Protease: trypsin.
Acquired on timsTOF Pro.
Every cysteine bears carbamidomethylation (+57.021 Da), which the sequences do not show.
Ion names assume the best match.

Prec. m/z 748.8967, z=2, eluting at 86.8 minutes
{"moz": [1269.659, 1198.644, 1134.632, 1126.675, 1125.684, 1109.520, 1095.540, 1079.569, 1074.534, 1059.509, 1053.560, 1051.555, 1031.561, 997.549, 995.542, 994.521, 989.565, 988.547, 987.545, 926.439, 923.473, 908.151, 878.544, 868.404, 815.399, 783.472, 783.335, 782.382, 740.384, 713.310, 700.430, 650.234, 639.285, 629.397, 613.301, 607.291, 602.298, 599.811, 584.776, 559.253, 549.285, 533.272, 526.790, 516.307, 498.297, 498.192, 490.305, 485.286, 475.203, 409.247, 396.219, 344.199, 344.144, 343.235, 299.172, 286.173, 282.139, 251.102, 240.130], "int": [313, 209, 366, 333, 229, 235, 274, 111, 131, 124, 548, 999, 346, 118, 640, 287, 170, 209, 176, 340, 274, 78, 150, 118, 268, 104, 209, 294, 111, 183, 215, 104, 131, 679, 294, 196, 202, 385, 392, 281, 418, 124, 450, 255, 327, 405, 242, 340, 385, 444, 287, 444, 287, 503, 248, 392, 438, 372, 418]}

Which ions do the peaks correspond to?
516.307  y4
629.397  y5
700.430  y6
994.521  y8
1051.555  y9
1198.644  y10
599.811  y10^2
1269.659  y11
299.172  b3
868.404  b8
498.297  y4-H2O
783.472  y7-CH4SO
1134.632  y10-CH4SO
282.139  b3-NH3
740.384  p-NH3^2

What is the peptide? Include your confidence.
LNAFGFM[Oxidation]ALEVLR
Conf.: 0.99